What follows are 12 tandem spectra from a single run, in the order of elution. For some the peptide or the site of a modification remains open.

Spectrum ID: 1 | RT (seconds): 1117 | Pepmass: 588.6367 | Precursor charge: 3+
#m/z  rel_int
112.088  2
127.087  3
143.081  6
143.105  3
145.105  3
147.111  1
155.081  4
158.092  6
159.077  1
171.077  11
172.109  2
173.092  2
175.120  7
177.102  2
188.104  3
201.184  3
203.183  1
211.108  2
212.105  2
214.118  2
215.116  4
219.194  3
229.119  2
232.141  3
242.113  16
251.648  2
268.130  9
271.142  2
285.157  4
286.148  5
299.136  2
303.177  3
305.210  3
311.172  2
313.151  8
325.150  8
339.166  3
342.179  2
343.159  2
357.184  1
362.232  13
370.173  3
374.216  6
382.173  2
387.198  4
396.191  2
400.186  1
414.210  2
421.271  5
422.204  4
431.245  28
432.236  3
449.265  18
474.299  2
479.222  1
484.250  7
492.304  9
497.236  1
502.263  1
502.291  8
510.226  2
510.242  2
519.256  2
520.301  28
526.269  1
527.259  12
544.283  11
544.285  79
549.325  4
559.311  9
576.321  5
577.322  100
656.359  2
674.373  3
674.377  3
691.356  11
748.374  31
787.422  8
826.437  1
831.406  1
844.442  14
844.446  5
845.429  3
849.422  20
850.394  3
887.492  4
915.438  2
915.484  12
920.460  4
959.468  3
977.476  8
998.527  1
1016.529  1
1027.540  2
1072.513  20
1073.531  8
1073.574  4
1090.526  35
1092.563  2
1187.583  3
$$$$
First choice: no peptide assigned

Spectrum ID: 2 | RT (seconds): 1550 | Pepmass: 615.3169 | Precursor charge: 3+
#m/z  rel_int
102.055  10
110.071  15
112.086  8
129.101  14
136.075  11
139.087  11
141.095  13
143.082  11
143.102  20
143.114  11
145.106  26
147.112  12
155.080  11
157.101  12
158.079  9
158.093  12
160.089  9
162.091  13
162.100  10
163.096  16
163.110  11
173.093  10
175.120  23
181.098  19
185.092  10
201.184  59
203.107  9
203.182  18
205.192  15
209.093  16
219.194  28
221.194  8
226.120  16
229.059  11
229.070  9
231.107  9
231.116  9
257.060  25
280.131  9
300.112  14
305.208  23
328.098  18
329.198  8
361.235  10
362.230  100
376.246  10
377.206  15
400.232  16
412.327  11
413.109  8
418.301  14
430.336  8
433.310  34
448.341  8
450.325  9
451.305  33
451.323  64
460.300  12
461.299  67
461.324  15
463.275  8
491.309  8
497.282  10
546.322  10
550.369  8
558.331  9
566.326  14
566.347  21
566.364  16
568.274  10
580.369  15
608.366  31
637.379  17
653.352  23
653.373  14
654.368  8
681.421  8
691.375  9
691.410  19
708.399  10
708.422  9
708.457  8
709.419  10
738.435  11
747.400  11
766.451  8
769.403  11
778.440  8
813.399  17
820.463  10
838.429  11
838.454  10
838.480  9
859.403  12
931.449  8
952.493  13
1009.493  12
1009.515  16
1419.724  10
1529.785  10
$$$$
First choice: unknown

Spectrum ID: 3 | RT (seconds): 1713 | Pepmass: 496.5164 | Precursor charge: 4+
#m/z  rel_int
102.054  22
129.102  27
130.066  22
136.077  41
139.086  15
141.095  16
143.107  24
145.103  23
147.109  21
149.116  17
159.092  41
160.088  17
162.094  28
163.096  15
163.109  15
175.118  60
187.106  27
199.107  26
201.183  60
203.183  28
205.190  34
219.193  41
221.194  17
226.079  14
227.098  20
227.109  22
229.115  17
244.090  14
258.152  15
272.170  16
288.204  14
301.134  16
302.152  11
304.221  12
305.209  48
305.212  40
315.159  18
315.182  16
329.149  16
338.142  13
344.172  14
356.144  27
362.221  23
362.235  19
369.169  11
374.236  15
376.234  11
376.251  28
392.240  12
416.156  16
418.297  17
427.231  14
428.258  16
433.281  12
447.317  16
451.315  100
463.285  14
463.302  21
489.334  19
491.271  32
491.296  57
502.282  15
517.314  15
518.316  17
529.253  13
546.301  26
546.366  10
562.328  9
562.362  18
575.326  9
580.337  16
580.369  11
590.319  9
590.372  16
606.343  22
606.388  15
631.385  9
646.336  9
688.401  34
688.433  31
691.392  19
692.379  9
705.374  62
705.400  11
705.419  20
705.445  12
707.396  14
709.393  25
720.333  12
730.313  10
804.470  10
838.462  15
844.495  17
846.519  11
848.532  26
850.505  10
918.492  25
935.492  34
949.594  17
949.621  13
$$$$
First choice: [iTRAQ8plex]-AAASSPLDAGEEEK[iTRAQ8plex] - possible, 45% or [iTRAQ8plex]-WVDVNEPEEEK[iTRAQ8plex] at M+1 - unlikely, 30% or other - unlikely, 25%
The fragments do not clearly separate these candidates.
Fragment assignments for the first candidate:
immonium E 102.054
intact tag 305.212
b1 376.251
y1 451.315
b3 518.316
y2 580.369
y9^2 646.336
y3-H2O 691.392
b5 692.379
y3 709.393
y4 838.462

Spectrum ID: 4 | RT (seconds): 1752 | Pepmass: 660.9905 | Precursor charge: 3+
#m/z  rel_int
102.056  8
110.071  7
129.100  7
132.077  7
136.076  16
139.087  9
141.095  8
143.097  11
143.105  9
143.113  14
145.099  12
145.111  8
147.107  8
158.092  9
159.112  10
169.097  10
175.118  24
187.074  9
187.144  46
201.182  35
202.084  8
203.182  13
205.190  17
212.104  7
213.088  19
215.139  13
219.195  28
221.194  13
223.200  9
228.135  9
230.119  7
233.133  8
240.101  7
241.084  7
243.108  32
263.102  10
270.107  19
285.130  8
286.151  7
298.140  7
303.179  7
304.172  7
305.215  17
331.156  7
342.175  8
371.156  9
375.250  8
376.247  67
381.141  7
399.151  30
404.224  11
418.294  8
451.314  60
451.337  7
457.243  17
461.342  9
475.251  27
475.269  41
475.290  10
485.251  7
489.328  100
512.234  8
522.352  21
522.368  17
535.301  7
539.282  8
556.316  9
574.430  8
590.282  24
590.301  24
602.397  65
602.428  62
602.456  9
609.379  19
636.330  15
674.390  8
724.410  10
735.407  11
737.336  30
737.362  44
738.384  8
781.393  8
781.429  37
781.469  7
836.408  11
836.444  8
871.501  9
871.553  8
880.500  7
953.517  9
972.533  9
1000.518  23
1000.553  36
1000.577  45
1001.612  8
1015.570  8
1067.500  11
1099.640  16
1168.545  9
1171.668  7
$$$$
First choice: no confident match

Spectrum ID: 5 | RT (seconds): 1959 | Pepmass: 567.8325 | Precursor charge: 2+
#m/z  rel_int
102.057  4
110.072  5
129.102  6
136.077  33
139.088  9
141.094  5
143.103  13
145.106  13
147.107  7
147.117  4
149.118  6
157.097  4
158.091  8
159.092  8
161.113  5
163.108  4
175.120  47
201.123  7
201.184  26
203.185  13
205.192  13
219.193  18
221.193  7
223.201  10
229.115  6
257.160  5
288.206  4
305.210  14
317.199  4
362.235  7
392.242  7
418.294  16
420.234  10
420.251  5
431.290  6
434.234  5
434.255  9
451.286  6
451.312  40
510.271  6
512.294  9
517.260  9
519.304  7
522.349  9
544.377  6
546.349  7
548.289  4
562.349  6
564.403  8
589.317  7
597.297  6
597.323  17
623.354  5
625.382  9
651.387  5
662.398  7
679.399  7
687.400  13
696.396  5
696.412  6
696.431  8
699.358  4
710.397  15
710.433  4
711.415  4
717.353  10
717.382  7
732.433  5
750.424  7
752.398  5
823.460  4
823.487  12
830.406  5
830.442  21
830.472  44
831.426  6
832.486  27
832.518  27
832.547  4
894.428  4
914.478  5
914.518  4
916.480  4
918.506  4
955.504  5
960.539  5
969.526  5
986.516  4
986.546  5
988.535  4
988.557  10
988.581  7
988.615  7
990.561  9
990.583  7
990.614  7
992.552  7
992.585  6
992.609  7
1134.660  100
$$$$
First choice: no confident match

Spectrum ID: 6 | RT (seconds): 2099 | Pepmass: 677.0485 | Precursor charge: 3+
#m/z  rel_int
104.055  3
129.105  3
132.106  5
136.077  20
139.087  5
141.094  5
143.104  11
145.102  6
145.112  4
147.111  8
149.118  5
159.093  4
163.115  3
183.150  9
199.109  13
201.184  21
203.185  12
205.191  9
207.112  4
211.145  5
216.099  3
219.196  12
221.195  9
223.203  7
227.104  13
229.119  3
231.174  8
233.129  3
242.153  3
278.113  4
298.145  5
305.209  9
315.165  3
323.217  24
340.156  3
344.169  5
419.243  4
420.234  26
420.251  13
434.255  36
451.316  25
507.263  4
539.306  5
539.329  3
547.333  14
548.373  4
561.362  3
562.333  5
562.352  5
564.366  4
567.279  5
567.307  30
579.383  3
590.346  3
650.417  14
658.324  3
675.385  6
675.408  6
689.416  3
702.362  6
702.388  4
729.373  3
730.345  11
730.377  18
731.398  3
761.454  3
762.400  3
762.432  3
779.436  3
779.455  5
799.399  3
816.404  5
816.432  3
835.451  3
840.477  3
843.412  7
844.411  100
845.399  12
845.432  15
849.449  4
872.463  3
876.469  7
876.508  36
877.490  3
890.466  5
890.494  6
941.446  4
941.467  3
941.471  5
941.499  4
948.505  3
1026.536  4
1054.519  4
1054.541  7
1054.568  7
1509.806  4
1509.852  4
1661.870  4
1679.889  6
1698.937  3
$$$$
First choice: [iTRAQ8plex]-DFYNPLVPEAQK[iTRAQ8plex] - probable, 90%
Fragment assignments:
immonium Y 136.077
b1 420.234
y1 451.316
a2 539.306
y2-H2O 561.362
y2-NH3 562.352
b2 567.307
y2 579.383
y3 650.417
b3 730.377
y4-H2O 761.454
y4-NH3 762.432
y4 779.455
b4 844.411
y5 876.508
b5 941.467
b6 1054.541

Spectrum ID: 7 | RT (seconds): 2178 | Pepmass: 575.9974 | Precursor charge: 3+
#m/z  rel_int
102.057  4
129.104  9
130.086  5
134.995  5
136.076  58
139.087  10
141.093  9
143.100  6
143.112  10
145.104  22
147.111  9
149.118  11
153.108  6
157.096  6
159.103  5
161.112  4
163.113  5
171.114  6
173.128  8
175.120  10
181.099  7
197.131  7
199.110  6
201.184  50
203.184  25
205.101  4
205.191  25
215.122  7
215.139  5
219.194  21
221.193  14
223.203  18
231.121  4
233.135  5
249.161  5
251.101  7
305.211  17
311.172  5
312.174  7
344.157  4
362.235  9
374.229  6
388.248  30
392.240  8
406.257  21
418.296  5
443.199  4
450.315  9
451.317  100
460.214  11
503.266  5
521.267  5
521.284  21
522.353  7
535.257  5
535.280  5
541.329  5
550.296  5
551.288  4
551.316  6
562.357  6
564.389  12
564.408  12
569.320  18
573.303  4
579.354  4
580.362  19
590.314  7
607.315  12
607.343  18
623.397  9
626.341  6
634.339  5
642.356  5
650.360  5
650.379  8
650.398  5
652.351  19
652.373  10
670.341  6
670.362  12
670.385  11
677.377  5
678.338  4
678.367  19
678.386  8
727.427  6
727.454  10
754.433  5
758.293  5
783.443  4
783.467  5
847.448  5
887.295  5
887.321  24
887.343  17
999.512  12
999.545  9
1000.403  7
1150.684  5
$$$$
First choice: [iTRAQ8plex]-TYTLTDYLK[iTRAQ8plex] - confident, 99%
Fragment assignments:
immonium Y 136.076
intact tag 305.211
b1 406.257
y1 451.317
a2 541.329
b2-H2O 551.316
y2 564.408
b2 569.320
b3-H2O 652.351
b3 670.362
y3 727.454
b4 783.467
b6 999.545

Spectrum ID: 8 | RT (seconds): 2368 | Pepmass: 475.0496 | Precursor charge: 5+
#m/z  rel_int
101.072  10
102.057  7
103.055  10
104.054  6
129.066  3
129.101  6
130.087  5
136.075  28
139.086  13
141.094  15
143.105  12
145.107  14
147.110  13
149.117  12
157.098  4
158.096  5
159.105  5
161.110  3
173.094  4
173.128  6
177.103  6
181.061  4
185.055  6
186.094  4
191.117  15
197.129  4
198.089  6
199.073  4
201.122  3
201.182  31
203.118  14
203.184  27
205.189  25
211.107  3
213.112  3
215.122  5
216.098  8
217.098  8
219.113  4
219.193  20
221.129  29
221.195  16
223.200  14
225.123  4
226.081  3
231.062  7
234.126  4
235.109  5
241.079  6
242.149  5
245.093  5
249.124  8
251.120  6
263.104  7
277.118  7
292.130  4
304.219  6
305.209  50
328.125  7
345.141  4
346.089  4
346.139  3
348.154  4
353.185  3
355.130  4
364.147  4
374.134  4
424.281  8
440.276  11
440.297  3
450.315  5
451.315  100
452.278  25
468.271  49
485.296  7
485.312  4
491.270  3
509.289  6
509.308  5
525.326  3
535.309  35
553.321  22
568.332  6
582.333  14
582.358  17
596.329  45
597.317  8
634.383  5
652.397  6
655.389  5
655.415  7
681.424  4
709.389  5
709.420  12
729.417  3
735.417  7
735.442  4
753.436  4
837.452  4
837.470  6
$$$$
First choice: [iTRAQ8plex]-YQLQSQENFEAFMK[iTRAQ8plex] - confident, 98%
Fragment assignments:
immonium M 104.054
immonium Y 136.075
intact tag 305.209
int(FEA) 348.154
a1 440.276
y1 451.315
b1 468.271
a2 568.332
y2 582.358
b2 596.329
a3 681.424
b3 709.420
y3 729.417
b4 837.470

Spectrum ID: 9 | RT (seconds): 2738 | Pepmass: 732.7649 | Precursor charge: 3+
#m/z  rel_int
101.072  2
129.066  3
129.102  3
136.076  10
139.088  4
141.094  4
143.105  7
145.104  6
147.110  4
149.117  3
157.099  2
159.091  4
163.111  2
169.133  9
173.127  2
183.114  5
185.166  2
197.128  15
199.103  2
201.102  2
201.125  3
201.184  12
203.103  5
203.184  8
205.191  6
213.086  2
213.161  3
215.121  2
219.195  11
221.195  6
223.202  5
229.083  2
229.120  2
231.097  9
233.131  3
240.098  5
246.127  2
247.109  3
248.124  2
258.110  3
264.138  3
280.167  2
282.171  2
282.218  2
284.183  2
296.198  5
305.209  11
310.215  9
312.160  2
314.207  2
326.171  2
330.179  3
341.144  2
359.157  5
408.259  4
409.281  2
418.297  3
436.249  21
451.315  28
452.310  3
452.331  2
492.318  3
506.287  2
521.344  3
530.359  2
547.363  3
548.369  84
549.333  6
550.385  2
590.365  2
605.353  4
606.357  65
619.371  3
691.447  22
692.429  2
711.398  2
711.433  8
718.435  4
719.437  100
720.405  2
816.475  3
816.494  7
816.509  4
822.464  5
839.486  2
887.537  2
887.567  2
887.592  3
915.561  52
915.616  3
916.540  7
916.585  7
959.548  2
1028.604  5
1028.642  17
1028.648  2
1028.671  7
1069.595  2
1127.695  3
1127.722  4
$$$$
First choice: [iTRAQ8plex]-MLGIPVIVTEQYPK[iTRAQ8plex] - confident, 99%
Fragment assignments:
immonium Q 101.072
immonium Y 136.076
int(PV-CO) 169.133
int(VI-CO) 185.166
int(PV) 197.128
int(TE-CO) 203.103
int(TE-H2O) 213.086
int(VI) 213.161
int(TE) 231.097
int(EQ-H2O) 240.098
int(EQ) 258.110
int(IVT-H2O) 296.198
intact tag 305.209
int(IVT) 314.207
int(TEQ-H2O) 341.144
int(TEQ) 359.157
a1 408.259
int(PVIV) 409.281
b1 436.249
y1 451.315
a2 521.344
y2-H2O 530.359
y2 548.369
b2 549.333
b3 606.357
a4 691.447
y3 711.433
b4 719.437
b5 816.494
y4-NH3 822.464
y4 839.486
a6 887.567
b6 915.561
b7 1028.648
y6 1069.595
b8 1127.722

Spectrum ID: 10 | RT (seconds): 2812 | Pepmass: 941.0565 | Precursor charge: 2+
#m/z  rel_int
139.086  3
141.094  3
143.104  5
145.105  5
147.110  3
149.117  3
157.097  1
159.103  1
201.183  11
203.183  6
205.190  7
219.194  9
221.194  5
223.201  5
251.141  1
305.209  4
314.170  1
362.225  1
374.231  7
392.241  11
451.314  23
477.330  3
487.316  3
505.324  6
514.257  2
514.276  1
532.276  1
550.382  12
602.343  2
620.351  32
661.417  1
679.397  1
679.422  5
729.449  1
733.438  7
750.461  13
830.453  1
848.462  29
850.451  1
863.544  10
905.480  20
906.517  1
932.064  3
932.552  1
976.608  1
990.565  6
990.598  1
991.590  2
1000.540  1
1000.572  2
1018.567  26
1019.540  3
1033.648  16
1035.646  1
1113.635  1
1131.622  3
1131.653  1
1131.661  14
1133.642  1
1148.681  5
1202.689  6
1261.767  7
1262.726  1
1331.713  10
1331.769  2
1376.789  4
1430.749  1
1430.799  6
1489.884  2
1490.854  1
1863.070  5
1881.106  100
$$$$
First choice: [iTRAQ8plex]-SLDLDGIIAEVK[iTRAQ8plex] - confident, 99%
Fragment assignments:
intact tag 305.209
int(IAE) 314.170
b1 392.241
y1 451.314
a2 477.330
b2-H2O 487.316
b2 505.324
y2 550.382
b3-H2O 602.343
b3 620.351
y3-H2O 661.417
y3 679.422
b4 733.438
y4 750.461
b5-H2O 830.453
b5 848.462
y5 863.544
b6 905.480
precursor-H2O^2 932.064
precursor-NH3^2 932.552
y6 976.608
a7 990.565
b7-H2O 1000.572
b7 1018.567
y7 1033.648
b8-H2O 1113.635
b8 1131.653
y8 1148.681
b9 1202.689
y9 1261.767
b10 1331.713
y10 1376.789
b11 1430.799
y11 1489.884
precursor 1881.106

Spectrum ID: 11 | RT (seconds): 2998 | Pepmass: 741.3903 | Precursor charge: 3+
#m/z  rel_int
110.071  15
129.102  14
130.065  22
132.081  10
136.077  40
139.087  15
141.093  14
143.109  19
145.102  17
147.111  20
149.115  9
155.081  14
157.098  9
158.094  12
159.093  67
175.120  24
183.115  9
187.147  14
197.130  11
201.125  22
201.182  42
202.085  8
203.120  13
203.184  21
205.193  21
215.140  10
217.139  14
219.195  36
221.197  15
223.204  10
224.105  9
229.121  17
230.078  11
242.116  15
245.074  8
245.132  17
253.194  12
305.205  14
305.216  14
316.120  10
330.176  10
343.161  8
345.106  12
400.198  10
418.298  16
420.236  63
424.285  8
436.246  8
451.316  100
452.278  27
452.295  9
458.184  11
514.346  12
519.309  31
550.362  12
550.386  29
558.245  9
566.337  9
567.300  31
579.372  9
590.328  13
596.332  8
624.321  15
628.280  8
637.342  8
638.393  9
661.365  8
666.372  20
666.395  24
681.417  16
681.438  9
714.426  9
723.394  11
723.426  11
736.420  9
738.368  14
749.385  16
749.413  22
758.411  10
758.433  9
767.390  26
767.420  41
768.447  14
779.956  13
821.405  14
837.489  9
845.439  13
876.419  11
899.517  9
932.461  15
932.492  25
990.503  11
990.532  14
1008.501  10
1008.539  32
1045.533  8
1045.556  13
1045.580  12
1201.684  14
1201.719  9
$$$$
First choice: [iTRAQ8plex]-DVFTPGSWEAFMVK[iTRAQ8plex] - probable, 95%
Fragment assignments:
immonium W 159.093
int(TPGS) 343.161
b1 420.236
y1 451.316
b2 519.309
y2 550.386
a3 638.393
b3 666.372
y3 681.417
b4-H2O 749.413
b4 767.420
y5 899.517
b7-H2O 990.532
b7 1008.539

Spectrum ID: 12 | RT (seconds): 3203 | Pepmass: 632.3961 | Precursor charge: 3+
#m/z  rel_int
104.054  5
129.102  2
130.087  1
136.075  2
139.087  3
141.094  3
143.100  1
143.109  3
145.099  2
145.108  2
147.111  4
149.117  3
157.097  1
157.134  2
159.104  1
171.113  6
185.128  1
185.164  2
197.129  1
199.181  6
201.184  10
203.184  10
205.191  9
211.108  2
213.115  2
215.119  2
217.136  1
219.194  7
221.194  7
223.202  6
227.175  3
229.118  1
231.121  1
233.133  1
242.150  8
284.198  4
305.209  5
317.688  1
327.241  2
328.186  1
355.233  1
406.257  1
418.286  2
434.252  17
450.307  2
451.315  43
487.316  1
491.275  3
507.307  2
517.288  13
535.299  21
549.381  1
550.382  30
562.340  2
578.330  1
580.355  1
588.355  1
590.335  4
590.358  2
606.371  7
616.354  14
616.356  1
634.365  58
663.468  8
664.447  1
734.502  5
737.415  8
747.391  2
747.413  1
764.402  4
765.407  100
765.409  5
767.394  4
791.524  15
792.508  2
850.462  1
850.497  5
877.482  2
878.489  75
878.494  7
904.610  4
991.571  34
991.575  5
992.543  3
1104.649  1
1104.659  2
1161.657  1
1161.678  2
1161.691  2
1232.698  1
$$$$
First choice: [iTRAQ8plex]-ETVMIIIGALVK[iTRAQ8plex] - confident, 99%
Fragment assignments:
immonium M 104.054
int(IGA) 242.150
int(IIG) 284.198
intact tag 305.209
int(IIGA) 355.233
a1 406.257
b1 434.252
y1 451.315
a2 507.307
b2-H2O 517.288
b2 535.299
y2 550.382
a3 606.371
b3-H2O 616.356
b3 634.365
y3 663.468
y4 734.502
a4 737.415
b4-H2O 747.391
b4 765.409
y5 791.524
a5 850.497
b5 878.494
y6 904.610
b6 991.575
b7 1104.659
b8 1161.691
b9 1232.698

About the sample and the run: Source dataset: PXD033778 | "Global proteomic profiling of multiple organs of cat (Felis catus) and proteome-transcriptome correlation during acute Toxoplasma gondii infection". This one is from Felis catus. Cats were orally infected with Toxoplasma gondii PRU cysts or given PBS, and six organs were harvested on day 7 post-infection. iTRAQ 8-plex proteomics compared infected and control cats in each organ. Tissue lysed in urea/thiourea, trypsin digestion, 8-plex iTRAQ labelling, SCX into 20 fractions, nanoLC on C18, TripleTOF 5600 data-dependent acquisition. Recorded for this sample: time: 7 days post-infection. Proteins were subjected to digestion with trypsin. Data were collected on TripleTOF 5600.